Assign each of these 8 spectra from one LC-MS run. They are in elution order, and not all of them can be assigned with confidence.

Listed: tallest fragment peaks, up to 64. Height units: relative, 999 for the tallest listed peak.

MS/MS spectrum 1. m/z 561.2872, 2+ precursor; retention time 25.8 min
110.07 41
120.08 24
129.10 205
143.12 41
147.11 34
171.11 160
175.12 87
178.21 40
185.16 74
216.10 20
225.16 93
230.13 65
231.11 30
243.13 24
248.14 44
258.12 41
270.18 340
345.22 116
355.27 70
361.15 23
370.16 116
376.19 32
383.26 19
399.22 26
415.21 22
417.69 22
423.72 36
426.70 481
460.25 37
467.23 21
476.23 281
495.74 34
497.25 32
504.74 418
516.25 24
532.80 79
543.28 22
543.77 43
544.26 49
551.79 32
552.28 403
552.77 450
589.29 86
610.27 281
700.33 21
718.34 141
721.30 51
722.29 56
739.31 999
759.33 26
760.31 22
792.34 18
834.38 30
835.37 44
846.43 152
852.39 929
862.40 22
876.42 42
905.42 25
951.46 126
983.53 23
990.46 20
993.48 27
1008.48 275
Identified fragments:
175.12  y1
376.19  y3
610.27  y5
739.31  y6
370.16  y6++
852.39  y7
426.70  y7++
951.46  y8
476.23  y8++
1008.48  y9
504.74  y9++
171.11  b2
270.18  b3
383.26  b4
721.30  y6-H2O
722.29  y6-NH3
361.15  y6-H2O++
834.38  y7-H2O
835.37  y7-NH3
417.69  y7-H2O++
467.23  y8-H2O++
495.74  y9-H2O++
143.12  a2
355.27  a4
552.28  prec-H2O++
552.77  prec-NH3++
243.13  IE internal
399.22  GVIE internal
110.07  imm(H)
Candidate: LGVIED[Dehydrated]HSNR (prob. 0.85)

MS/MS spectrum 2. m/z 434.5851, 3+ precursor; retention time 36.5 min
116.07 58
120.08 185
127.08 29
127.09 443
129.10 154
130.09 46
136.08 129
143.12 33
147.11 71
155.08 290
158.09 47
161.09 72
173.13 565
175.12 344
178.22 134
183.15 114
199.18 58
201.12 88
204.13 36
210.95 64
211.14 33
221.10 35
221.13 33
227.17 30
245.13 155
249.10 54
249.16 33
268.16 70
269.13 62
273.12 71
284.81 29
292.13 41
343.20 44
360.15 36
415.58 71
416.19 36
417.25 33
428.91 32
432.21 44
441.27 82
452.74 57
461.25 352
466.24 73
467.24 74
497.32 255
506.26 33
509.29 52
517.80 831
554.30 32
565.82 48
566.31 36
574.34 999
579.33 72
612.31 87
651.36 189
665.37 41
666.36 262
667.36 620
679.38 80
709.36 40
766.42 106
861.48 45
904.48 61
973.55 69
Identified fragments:
175.12  y1
417.25  y3
554.30  y4
651.36  y5
461.25  y7++
517.80  y8++
574.34  y9++
415.58  y10+++
155.08  b2
268.16  b3
158.09  y1-NH3
904.48  y7-NH3
452.74  y7-NH3++
565.82  y9-NH3++
127.09  a2
428.91  prec-NH3+++
183.15  PL-CO internal
199.18  LI-CO internal
211.14  PL internal
227.17  LI internal
497.32  LINR internal
Candidate: GPLINRPHLER (prob. 0.99)

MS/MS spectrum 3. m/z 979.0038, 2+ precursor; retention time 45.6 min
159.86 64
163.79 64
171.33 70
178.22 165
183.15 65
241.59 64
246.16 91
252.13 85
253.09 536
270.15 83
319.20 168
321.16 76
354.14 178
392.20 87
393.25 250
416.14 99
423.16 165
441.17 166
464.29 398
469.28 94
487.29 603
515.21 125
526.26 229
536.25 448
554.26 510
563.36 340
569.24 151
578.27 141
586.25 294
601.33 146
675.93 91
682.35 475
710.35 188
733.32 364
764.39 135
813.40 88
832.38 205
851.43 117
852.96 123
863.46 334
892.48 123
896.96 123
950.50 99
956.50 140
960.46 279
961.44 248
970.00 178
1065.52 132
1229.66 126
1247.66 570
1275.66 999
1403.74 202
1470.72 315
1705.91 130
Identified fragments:
319.20  y3
487.29  y5
601.33  y6
764.39  y7
851.43  y8
950.50  y9
1065.52  y10
1275.66  y12
1403.74  y13
852.96  y16++
253.09  b2
354.14  b3
441.17  b4
554.26  b5
682.35  b6
892.48  b8
1470.72  b13
469.28  y5-H2O
423.16  b4-H2O
536.25  b5-H2O
526.26  a5
970.00  prec-H2O++
252.13  PAT-H2O internal
270.15  PAT internal
Candidate: HDTSLKPIS[Formyl]VSYNPATAK (prob. 0.90)

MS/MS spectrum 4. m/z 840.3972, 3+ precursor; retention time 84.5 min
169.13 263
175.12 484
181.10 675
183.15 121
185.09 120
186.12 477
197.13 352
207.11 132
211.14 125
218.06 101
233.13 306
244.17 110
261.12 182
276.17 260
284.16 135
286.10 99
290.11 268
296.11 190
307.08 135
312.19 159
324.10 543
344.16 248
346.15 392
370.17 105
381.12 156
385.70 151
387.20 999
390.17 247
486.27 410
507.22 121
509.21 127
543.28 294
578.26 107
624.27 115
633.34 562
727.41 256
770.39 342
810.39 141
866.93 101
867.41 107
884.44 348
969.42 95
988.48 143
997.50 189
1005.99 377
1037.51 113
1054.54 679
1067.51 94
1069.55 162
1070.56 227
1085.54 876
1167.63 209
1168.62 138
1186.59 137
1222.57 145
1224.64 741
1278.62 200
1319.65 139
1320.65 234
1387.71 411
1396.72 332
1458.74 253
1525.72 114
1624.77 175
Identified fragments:
175.12  y1
387.20  y3
486.27  y4
633.34  y5
770.39  y6
385.70  y6++
884.44  y7
1054.54  y9
1167.63  y10
1224.64  y11
1387.71  y12
1458.74  y13
1005.99  y17++
324.10  b2
381.12  b3
509.21  b4
370.17  y3-NH3
867.41  y7-NH3
1037.51  y9-NH3
866.93  y15-H2O++
296.11  a2
169.13  VP-CO internal
186.12  GK internal
197.13  VP internal
218.06  C[Carbamidomethyl]G internal
233.13  PY-CO internal
261.12  PY internal
346.15  C[Carbamidomethyl]GK internal
390.17  PYT[Formyl] internal
624.27  PYT[Formyl]YA internal
Candidate: YC[Carbamidomethyl]GKPYT[Formyl]YAYGLGLNHFVPDR (prob. 0.85)

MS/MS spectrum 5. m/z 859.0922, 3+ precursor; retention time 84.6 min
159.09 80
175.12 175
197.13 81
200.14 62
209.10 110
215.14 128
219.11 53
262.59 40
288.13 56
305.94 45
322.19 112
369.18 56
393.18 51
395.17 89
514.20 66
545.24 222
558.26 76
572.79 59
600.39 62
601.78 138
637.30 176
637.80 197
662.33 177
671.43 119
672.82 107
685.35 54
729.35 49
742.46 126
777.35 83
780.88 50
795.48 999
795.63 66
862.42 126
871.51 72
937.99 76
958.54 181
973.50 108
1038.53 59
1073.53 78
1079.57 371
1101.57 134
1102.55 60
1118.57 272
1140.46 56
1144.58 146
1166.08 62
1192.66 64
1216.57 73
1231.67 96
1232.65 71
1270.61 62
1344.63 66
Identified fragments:
175.12  y1
600.39  y5
671.43  y6
742.46  y7
871.51  y8
958.54  y9
1118.57  y10
545.24  b11++
601.78  b12++
637.30  b13++
1344.63  b14
672.82  b14++
729.35  b15++
637.80  b13++ M+1
Candidate: ANETHGHVGADLAALC[Carbamidomethyl]SEAALQAIR (prob. 0.90)

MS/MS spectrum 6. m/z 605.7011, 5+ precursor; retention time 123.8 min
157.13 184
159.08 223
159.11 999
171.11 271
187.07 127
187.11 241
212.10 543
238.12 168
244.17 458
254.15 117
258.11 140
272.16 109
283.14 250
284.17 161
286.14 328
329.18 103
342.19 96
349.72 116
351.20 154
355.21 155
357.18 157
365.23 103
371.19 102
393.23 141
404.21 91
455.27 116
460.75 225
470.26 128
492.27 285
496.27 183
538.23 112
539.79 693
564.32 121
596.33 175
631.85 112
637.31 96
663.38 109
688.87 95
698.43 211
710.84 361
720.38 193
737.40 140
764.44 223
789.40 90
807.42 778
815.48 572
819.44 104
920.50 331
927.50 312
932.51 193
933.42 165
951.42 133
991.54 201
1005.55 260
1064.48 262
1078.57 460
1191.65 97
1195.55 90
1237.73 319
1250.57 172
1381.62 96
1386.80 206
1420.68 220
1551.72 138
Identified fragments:
284.17  y2
355.21  y3
492.27  y4
720.38  y6
807.42  y7
404.21  y7++
920.50  y8
460.75  y8++
991.54  y9
496.27  y9++
1078.57  y10
539.79  y10++
1191.65  y11
596.33  y11++
631.85  y12++
688.87  y13++
737.40  y14++
171.11  b2
286.14  b3
357.18  b4
470.26  b5
1420.68  b14
710.84  b14++
1551.72  b15
789.40  y7-H2O
329.18  a4
159.08  SA internal
187.07  AD internal
212.10  PN internal
254.15  ALS-H2O internal
258.11  ADA internal
272.16  ALS internal
283.14  PNA internal
371.19  ADAL internal
Candidate: VADALT[Formyl]NAVAHVDDMPNALSALSDLHAHK (prob. 0.75)

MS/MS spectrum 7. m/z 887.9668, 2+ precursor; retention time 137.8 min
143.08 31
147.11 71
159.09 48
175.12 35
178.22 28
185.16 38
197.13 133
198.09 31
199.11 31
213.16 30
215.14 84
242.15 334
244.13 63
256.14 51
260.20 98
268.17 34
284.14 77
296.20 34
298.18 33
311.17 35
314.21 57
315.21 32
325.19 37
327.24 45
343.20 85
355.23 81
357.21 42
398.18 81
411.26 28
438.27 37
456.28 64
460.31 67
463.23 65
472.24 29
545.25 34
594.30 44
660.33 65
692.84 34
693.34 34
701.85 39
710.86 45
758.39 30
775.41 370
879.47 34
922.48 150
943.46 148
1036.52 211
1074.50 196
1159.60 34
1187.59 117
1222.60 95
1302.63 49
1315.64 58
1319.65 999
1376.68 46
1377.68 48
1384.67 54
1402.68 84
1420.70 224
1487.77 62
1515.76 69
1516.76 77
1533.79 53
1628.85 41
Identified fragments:
175.12  y1
775.41  y7
922.48  y8
1036.52  y9
1222.60  y10
1319.65  y11
660.33  y11++
1420.70  y12
710.86  y12++
1533.79  y13
143.08  b2
242.15  b3
355.23  b4
456.28  b5
758.39  y7-NH3
1302.63  y11-NH3
1402.68  y12-H2O
701.85  y12-H2O++
1516.76  y13-NH3
438.27  b5-H2O
327.24  a4
185.16  VI-CO internal
197.13  IT-H2O internal
199.11  TP internal
213.16  VI internal
215.14  IT internal
256.14  PW-CO internal
284.14  PW internal
296.20  VIT-H2O internal
314.21  VIT internal
398.18  PWN internal
411.26  VITP internal
545.25  PWNF internal
159.09  imm(W)
Candidate: AAVITPWNFPSAMITR (prob. 0.99)

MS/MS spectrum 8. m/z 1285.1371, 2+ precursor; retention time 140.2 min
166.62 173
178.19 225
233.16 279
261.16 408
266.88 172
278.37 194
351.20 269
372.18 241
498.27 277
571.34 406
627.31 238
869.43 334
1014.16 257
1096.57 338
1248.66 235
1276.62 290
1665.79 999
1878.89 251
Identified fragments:
351.20  y3
498.27  y4
627.31  y5
869.43  y7
1096.57  y9
1665.79  y14
261.16  b2
233.16  a2
1276.62  prec-NH3++
372.18  LEE internal
Candidate: FLLEEGSKPEEVDQVLEEFGFK (prob. 0.90)

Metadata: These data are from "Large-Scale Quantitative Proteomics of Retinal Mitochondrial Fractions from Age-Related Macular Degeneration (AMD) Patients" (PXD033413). The biological source of the sample is Homo sapiens. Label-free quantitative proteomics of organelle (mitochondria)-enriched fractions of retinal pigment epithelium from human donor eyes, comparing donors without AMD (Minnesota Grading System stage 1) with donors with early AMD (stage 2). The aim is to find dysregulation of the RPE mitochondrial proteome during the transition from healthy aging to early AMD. Sample details: material: retinal pigment epithelium, organelle-enriched fraction; clinical group: no AMD (Minnesota Grading System stage 1). Proteins were cut into peptides with trypsin. The instrument was Orbitrap Fusion Lumos.